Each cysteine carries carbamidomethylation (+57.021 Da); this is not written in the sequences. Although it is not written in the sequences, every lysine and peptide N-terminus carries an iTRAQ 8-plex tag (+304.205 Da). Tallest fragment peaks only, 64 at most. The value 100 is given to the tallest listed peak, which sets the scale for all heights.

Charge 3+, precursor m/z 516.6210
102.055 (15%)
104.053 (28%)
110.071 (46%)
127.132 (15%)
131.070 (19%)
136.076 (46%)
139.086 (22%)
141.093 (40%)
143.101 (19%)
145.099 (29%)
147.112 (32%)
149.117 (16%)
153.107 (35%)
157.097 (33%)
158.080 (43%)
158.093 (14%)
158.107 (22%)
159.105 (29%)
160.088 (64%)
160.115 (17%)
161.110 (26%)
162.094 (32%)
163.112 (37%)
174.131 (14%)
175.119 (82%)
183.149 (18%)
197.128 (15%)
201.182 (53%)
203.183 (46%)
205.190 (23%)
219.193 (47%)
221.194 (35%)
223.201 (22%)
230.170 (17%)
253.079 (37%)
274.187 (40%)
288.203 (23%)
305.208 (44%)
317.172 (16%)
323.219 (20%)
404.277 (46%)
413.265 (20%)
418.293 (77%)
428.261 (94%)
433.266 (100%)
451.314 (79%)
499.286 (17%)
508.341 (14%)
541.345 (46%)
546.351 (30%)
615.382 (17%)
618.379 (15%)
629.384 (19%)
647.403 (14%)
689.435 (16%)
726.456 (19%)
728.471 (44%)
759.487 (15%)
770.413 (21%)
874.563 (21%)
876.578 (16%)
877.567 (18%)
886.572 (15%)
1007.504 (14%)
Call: QITMNDLPVGR [0.99]
Formula: C59[13C]7H114N19[15N]O20S | Monoisotopic mass: 1546.8444 Da | Precursor error: -2.1 ppm | Share of listed intensity explained: 23% | Bond coverage: 7 of 10 | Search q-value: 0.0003 | Precursor neutral mass: 1546.841 Da
Explained peaks: {"y1": 175.119, "y4": 428.261, "y5": 541.345, "y7": 770.413, "b1": 433.266, "b2": 546.351, "b3": 647.403, "b6": 1007.504, "y1-17": 158.093, "b3-18": 629.384, "imm(M)": 104.053}

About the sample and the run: Organism: Penaeus vannamei. Shrimp (Penaeus vannamei) were injected with dsRNA against interferon regulatory factor (PvIRF) or control EGFP dsRNA, then infected with white spot syndrome virus 12 h later. Hepatopancreas was collected 12 h after infection, pooled into three subgroups per group, and profiled by iTRAQ quantitative proteomics. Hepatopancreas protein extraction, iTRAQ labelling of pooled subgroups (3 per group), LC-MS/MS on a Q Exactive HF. Recorded for this sample: material: hepatopancreas; treatment: white spot syndrome virus infection; time: 12 h post infection. Peptides were produced with trypsin as the protease. Acquired on Q Exactive HF.